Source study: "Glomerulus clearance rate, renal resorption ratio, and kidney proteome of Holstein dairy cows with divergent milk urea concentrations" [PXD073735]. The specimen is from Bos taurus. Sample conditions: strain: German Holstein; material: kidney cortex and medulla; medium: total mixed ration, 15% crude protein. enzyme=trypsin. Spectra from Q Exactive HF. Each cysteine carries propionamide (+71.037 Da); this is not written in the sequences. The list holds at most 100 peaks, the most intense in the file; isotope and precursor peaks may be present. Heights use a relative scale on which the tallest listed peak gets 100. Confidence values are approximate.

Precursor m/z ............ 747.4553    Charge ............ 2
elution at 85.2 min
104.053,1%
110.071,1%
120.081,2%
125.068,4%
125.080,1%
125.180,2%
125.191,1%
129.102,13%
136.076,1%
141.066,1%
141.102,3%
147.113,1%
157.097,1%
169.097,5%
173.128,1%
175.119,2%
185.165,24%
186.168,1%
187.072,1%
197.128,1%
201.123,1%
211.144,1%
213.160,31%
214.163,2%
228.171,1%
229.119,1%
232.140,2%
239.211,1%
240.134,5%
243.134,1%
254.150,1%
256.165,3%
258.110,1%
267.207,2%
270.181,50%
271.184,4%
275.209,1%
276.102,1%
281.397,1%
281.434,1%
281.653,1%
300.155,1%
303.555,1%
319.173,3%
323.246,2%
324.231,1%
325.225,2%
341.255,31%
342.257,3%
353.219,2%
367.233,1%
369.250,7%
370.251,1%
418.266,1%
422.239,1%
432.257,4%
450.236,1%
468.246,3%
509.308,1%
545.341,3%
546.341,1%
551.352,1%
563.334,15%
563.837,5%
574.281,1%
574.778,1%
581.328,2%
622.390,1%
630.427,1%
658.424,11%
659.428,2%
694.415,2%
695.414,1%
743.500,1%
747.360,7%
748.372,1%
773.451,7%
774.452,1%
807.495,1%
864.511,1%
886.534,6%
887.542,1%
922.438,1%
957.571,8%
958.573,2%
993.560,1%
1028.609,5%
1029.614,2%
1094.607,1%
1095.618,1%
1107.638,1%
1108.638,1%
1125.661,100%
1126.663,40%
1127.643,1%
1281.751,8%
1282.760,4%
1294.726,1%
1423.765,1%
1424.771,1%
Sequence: LVGVPAALDLIISGR 99%
PTMs: none; Chemical formula: C68H120N18O19; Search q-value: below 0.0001; From protein: Peroxisomal bifunctional enzyme (EHHADH, A0AAA9SND8); Observed mass: 1492.896 Da
Annotation: 129.10 VG-CO internal | 141.10 PA-CO internal | 157.10 VG internal | 169.10 PA internal | 173.13 IS-CO internal | 175.12 y1 | 185.17 a2 | 186.17 a2 iso1 | 197.13 VP internal | 201.12 IS internal | 213.16 b2 | 214.16 b2 iso1 | 229.12 LD internal | 232.14 y2 | 240.13 PAA internal | 254.15 GVP internal | 256.17 VGV internal | 270.18 b3 | 271.18 b3 iso1 | 319.17 y3 | 341.26 a4 | 342.26 a4 iso1 | 353.22 VGVP internal | 369.25 b4 | 370.25 b4 iso1 | 432.26 y4 | 468.25 PAALD internal | 545.34 y5 | 546.34 y5 iso1 | 563.33 y11++ | 563.84 y11++ iso1 | 581.33 PAALDL internal | 658.42 y6 | 659.43 y6 iso1 | 773.45 y7 | 774.45 y7 iso1 | 886.53 y8 | 887.54 y8 iso1 | 957.57 y9 | 958.57 y9 iso1 | 1028.61 y10 | 1029.61 y10 iso1 | 1108.64 y11-NH3 | 1125.66 y11 | 1126.66 y11 iso1 | 1281.75 y13 | 1282.76 y13 iso1
Likely co-fragmented peptide: ADLEM[Oxidation]QIESLTEELAYLKK, charge 3, m/z 747.38; its peaks: 147.11 y1 | 187.07 b2 | 275.21 y2 | 300.16 b3 | 551.35 y4 | 622.39 y5 | 993.56 y8 | 1094.61 y9 | 1294.73 y11 | 1423.77 y12